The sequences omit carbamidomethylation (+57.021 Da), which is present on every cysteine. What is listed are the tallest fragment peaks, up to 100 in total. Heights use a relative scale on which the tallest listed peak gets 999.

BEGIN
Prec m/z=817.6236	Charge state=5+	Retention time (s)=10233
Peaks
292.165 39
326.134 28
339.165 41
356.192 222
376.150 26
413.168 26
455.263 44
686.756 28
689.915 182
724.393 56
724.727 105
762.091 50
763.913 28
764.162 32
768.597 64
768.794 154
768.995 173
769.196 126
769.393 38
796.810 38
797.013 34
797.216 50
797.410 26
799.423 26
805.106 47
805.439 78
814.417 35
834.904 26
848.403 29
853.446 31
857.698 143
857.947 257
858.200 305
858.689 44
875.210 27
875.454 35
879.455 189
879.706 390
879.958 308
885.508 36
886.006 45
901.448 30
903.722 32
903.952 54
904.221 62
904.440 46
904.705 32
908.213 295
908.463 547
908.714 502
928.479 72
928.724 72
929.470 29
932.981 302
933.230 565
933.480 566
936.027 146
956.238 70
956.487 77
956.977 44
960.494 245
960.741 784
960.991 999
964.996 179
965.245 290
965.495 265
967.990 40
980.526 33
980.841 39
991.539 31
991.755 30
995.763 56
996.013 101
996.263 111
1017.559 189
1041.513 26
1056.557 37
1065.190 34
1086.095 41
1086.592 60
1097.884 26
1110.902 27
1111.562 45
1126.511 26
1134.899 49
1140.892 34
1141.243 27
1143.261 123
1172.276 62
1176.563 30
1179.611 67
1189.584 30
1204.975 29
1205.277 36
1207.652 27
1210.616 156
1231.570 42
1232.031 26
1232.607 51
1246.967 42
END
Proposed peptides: {"NIQVDSPYDISRAPDELHYTYLDTFGRPVIVAYKK": 0.90}
Precursor error: +1.8 ppm | Explained intensity: 15% | Bonds covered: 14 of 34 | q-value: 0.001 | Protein match: Dolichyl-diphosphooligosaccharide--protein glycosyltransferase subunit 1 (Rpn1, Q91YQ5) | Order taken from the database: N1-Q3, D9-I10, S11-D15, Y21-D23, T24-K35
Explained peaks: 339.165 (b3-17) | 356.192 (b3) | 455.263 (b4) | 689.915 (y12^2) | 724.393 (y18^3) | 724.727 (y18^3+i) | 762.091 (y19^3) | 805.106 (y20^3) | 805.439 (y20^3+i) | 885.508 (y15^2) | 886.006 (y15^2+i) | 936.027 (y16^2) | 980.526 (y25^3) | 1017.559 (y17^2) | 1056.557 (y27^3) | 1086.095 (y18^2) | 1086.592 (y18^2+i) | 1110.902 (y28^3) | 1143.261 (y29^3) | 1172.276 (y30^3) | 1210.616 (y31^3)

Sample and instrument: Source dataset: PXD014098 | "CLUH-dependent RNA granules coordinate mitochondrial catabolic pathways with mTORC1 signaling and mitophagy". The analysed material came from Mus musculus. Proteins extracted in 4% SDS, acetone precipitated, reduced/alkylated, LysC/trypsin digested, SDB-RPS StageTip desalted; Easy nLC 1000 with 50 cm C18 column, 240 min gradient, Q Exactive Plus DDA top10 HCD; MaxQuant LFQ. Conditions of this sample: material: primary hepatocytes; genotype: liver-specific Cluh knockout. The digest was prepared with trypsin. Fragmentation by HCD.